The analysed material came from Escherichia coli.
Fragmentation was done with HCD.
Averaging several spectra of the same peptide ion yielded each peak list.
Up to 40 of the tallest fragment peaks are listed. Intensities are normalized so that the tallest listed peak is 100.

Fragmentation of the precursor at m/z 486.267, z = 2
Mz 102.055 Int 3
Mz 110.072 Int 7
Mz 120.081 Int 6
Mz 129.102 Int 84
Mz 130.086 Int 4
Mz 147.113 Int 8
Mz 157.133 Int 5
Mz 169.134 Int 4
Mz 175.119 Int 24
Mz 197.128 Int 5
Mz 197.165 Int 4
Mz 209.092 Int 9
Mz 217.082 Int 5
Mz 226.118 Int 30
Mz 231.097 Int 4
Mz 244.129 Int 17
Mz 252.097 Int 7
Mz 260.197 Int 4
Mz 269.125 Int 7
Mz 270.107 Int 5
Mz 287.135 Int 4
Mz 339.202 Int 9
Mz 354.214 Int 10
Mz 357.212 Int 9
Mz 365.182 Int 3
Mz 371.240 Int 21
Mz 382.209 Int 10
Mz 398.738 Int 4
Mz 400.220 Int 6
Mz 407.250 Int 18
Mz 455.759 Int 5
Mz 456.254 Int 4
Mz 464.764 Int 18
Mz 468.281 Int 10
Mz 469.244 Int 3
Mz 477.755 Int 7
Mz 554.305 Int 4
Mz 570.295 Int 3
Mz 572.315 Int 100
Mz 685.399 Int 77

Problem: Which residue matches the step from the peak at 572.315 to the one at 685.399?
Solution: Difference 113.084, in line with leucine or isoleucine (L/I) (residue mass 113.084).

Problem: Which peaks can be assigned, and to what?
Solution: y1 at 175.12; y3 at 371.24; y5 at 572.32; y6 at 685.40; y7++ at 407.25; b2 at 287.14; b3 at 400.22; b4++ at 244.13; y3-NH3 at 354.21; y5-H2O at 554.31; y7-NH3++ at 398.74; b2-H2O at 269.13; b2-NH3 at 270.11; b3-H2O at 382.21; b4-H2O at 469.24; parent-NH3++ at 477.76; internal PV-CO at 169.13; internal PV at 197.13

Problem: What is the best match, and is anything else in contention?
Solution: (carb)-DKLSNPVR, probability 99%

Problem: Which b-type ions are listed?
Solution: b2, b3 and b4.

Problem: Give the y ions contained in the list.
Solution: y1, y3, y5, y6 and y7.